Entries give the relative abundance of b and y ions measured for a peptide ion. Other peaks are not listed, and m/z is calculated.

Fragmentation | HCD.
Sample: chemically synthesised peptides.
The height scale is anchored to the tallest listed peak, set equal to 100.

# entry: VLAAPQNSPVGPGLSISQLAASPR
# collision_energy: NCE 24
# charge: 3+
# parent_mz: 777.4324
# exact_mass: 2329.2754
Mz:175.119 ab:7 id:y1+
Mz:213.160 ab:20 id:b2+
Mz:272.172 ab:36 id:y2+
Mz:284.197 ab:42 id:b3+
Mz:355.234 ab:46 id:b4+
Mz:359.204 ab:73 id:y3+
Mz:415.230 ab:6 id:y8++
Mz:430.241 ab:47 id:y4+
Mz:452.287 ab:2 id:b5+
Mz:471.772 ab:2 id:y9++
Mz:501.278 ab:72 id:y5+
Mz:580.345 ab:7 id:b6+
Mz:614.362 ab:34 id:y6+
Mz:648.867 ab:31 id:y13++
Mz:677.378 ab:39 id:y14++
Mz:694.388 ab:12 id:b7+
Mz:742.421 ab:37 id:y7+
Mz:775.438 ab:20 id:y16++
Mz:781.420 ab:25 id:b8+
Mz:818.954 ab:9 id:y17++
Mz:829.453 ab:100 id:y8+
Mz:875.976 ab:2 id:y18++
Mz:878.473 ab:6 id:b9+
Mz:942.537 ab:28 id:y9+
Mz:977.541 ab:37 id:b10+
Mz:988.532 ab:40 id:y20++
Mz:1024.050 ab:8 id:y21++
Mz:1029.569 ab:45 id:y10+
Mz:1034.563 ab:25 id:b11+
Mz:1059.569 ab:4 id:y22++
Mz:1142.653 ab:2 id:y11+
Mz:1188.637 ab:12 id:b13+
Mz:1199.674 ab:3 id:y12+
Mz:1296.727 ab:7 id:y13+
Mz:1301.721 ab:8 id:b14+
Mz:1353.749 ab:4 id:y14+
Mz:1388.753 ab:7 id:b15+
Mz:1501.837 ab:2 id:b16+
Mz:1588.869 ab:2 id:b17+

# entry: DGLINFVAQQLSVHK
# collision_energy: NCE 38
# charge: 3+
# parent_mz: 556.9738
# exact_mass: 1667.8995
Mz:147.113 ab:39 id:y1+
Mz:173.056 ab:22 id:b2+
Mz:284.172 ab:84 id:y2+
Mz:286.140 ab:68 id:b3+
Mz:383.240 ab:18 id:y3+
Mz:399.224 ab:10 id:b4+
Mz:420.240 ab:3 id:y7++
Mz:455.759 ab:12 id:y8++
Mz:470.272 ab:55 id:y4+
Mz:505.293 ab:9 id:y9++
Mz:513.267 ab:6 id:b5+
Mz:578.827 ab:6 id:y10++
Mz:583.356 ab:42 id:y5+
Mz:635.849 ab:6 id:y11++
Mz:660.335 ab:17 id:b6+
Mz:692.391 ab:3 id:y12++
Mz:711.415 ab:30 id:y6+
Mz:759.404 ab:5 id:b7+
Mz:830.441 ab:3 id:b8+
Mz:839.473 ab:27 id:y7+
Mz:910.510 ab:100 id:y8+
Mz:1009.579 ab:38 id:y9+
Mz:1156.647 ab:10 id:y10+
Mz:1270.690 ab:3 id:y11+

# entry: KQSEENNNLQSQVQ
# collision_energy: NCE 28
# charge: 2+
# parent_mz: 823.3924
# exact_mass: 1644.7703
Mz:147.076 ab:86 id:y1+
Mz:246.145 ab:100 id:y2+
Mz:257.161 ab:6 id:b2+
Mz:344.193 ab:5 id:b3+
Mz:374.203 ab:10 id:y3+
Mz:461.235 ab:23 id:y4+
Mz:472.707 ab:9 id:b8++
Mz:473.235 ab:11 id:b4+
Mz:529.249 ab:25 id:b9++
Mz:589.294 ab:13 id:y5+
Mz:593.278 ab:27 id:b10++
Mz:602.278 ab:15 id:b5+
Mz:636.794 ab:26 id:b11++
Mz:700.824 ab:24 id:b12++
Mz:702.378 ab:2 id:y6+
Mz:716.321 ab:11 id:b6+
Mz:750.358 ab:47 id:b13++
Mz:830.364 ab:13 id:b7+
Mz:944.407 ab:24 id:b8+
Mz:1057.491 ab:50 id:b9+
Mz:1185.549 ab:49 id:b10+
Mz:1272.582 ab:14 id:b11+
Mz:1400.640 ab:19 id:b12+
Mz:1499.708 ab:9 id:b13+

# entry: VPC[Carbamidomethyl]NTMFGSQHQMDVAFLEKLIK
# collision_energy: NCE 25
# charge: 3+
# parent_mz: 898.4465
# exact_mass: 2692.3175
Mz:147.113 ab:43 id:y1+
Mz:197.128 ab:25 id:b2+
Mz:260.197 ab:39 id:y2+
Mz:357.159 ab:36 id:b3+
Mz:373.281 ab:18 id:y3+
Mz:471.202 ab:14 id:b4+
Mz:501.376 ab:18 id:y4+
Mz:572.250 ab:14 id:b5+
Mz:630.268 ab:36 id:b11++
Mz:694.298 ab:57 id:b12++
Mz:703.290 ab:18 id:b6+
Mz:743.503 ab:14 id:y6+
Mz:786.434 ab:36 id:y13++
Mz:817.331 ab:36 id:b14++
Mz:866.866 ab:21 id:b15++
Mz:890.571 ab:25 id:y7+
Mz:902.384 ab:29 id:b16++
Mz:922.490 ab:50 id:y16++
Mz:961.608 ab:39 id:y8+
Mz:996.025 ab:36 id:y17++
Mz:1032.460 ab:18 id:b18++
Mz:1060.677 ab:32 id:y9+
Mz:1061.545 ab:18 id:y18++
Mz:1161.029 ab:21 id:b20++
Mz:1169.090 ab:50 id:y20++
Mz:1175.703 ab:29 id:y10+
Mz:1249.105 ab:100 id:y21++
Mz:1306.744 ab:46 id:y11+
Mz:1434.802 ab:18 id:y12+

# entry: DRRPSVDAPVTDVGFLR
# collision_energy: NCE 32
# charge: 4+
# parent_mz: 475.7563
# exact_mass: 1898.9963
Mz:175.119 ab:9 id:y1+
Mz:288.203 ab:5 id:y2+
Mz:296.184 ab:2 id:y5++
Mz:332.174 ab:1 id:b9+++
Mz:356.198 ab:4 id:b6++
Mz:398.879 ab:2 id:b11+++
Mz:413.712 ab:54 id:b7++
Mz:428.236 ab:1 id:b3+
Mz:435.271 ab:8 id:y3+
Mz:449.230 ab:100 id:b8++
Mz:489.251 ab:1 id:b14+++
Mz:492.293 ab:73 id:y4+
Mz:497.757 ab:14 id:b9++
Mz:547.291 ab:33 id:b10++
Mz:591.361 ab:22 id:y5+
Mz:597.815 ab:13 id:b11++
Mz:655.328 ab:69 id:b12++
Mz:706.388 ab:15 id:y6+
Mz:733.373 ab:1 id:b14++
Mz:807.436 ab:8 id:y7+
Mz:826.417 ab:2 id:b7+

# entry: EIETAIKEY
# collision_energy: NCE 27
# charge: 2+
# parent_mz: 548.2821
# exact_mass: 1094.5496
Mz:182.081 ab:59 id:y1+
Mz:243.134 ab:37 id:b2+
Mz:311.124 ab:7 id:y2+
Mz:362.697 ab:6 id:y6++
Mz:372.177 ab:9 id:b3+
Mz:427.219 ab:5 id:y7++
Mz:439.219 ab:100 id:y3+
Mz:473.224 ab:3 id:b4+
Mz:544.261 ab:4 id:b5+
Mz:552.303 ab:52 id:y4+
Mz:623.340 ab:47 id:y5+
Mz:657.345 ab:4 id:b6+
Mz:724.388 ab:64 id:y6+
Mz:853.430 ab:73 id:y7+
Mz:914.483 ab:9 id:b8+

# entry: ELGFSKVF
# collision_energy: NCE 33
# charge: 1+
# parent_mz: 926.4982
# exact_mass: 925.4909
Mz:243.134 ab:15 id:b2+
Mz:265.155 ab:9 id:y2+
Mz:300.155 ab:42 id:b3+
Mz:393.250 ab:35 id:y3+
Mz:447.224 ab:23 id:b4+
Mz:480.282 ab:34 id:y4+
Mz:534.256 ab:20 id:b5+
Mz:662.351 ab:26 id:b6+
Mz:761.419 ab:100 id:b7+

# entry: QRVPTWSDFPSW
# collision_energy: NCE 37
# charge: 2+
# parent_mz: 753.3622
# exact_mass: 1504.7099
Mz:205.097 ab:11 id:y1+
Mz:285.167 ab:9 id:b2+
Mz:292.129 ab:21 id:y2+
Mz:384.235 ab:8 id:b3+
Mz:389.182 ab:25 id:y3+
Mz:485.741 ab:1 id:b8++
Mz:536.250 ab:2 id:y4+
Mz:582.336 ab:7 id:b5+
Mz:768.415 ab:3 id:b6+
Mz:855.447 ab:3 id:b7+
Mz:970.474 ab:100 id:b8+
Mz:1117.542 ab:15 id:b9+
Mz:1301.627 ab:2 id:b11+

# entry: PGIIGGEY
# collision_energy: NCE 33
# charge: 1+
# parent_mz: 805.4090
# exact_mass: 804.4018
Mz:155.081 ab:29 id:b2+
Mz:182.081 ab:8 id:y1+
Mz:268.166 ab:100 id:b3+
Mz:311.124 ab:3 id:y2+
Mz:368.145 ab:2 id:y3+
Mz:381.250 ab:24 id:b4+
Mz:425.167 ab:9 id:y4+
Mz:438.271 ab:11 id:b5+
Mz:495.293 ab:9 id:b6+
Mz:538.251 ab:10 id:y5+
Mz:624.335 ab:30 id:b7+

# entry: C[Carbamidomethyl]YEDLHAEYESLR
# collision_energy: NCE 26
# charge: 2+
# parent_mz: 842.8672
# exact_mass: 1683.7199
Mz:175.119 ab:14 id:y1+
Mz:375.235 ab:17 id:y3+
Mz:453.144 ab:14 id:b3+
Mz:502.743 ab:23 id:y8++
Mz:504.278 ab:10 id:y4+
Mz:559.285 ab:16 id:y9++
Mz:568.171 ab:42 id:b4+
Mz:616.799 ab:14 id:y10++
Mz:667.341 ab:24 id:y5+
Mz:681.255 ab:13 id:b5+
Mz:681.320 ab:23 id:y11++
Mz:762.852 ab:4 id:y12++
Mz:796.384 ab:35 id:y6+
Mz:818.314 ab:30 id:b6+
Mz:867.421 ab:79 id:y7+
Mz:889.351 ab:16 id:b7+
Mz:1004.480 ab:100 id:y8+
Mz:1018.393 ab:14 id:b8+
Mz:1117.564 ab:30 id:y9+
Mz:1181.457 ab:4 id:b9+
Mz:1232.591 ab:28 id:y10+
Mz:1310.499 ab:11 id:b10+
Mz:1361.633 ab:9 id:y11+

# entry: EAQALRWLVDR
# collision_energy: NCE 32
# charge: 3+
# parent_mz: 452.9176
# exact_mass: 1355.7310
Mz:175.119 ab:43 id:y1+
Mz:201.087 ab:2 id:b2+
Mz:290.146 ab:8 id:y2+
Mz:389.214 ab:31 id:y3+
Mz:422.743 ab:30 id:y6++
Mz:479.285 ab:46 id:y7++
Mz:502.298 ab:13 id:y4+
Mz:514.804 ab:100 id:y8++
Mz:578.833 ab:39 id:y9++
Mz:614.352 ab:10 id:y10++
Mz:688.378 ab:12 id:y5+

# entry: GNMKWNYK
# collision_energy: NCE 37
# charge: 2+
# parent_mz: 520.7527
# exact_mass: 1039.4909
Mz:147.113 ab:59 id:y1+
Mz:172.072 ab:100 id:b2+
Mz:303.112 ab:9 id:b3+
Mz:310.176 ab:62 id:y2+
Mz:369.700 ab:11 id:y5++
Mz:424.219 ab:57 id:y3+
Mz:431.207 ab:4 id:b4+
Mz:435.221 ab:13 id:y6++
Mz:492.242 ab:6 id:y7++
Mz:610.298 ab:96 id:y4+
Mz:617.286 ab:12 id:b5+
Mz:731.329 ab:16 id:b6+
Mz:738.393 ab:56 id:y5+
Mz:869.434 ab:27 id:y6+
Mz:894.393 ab:4 id:b7+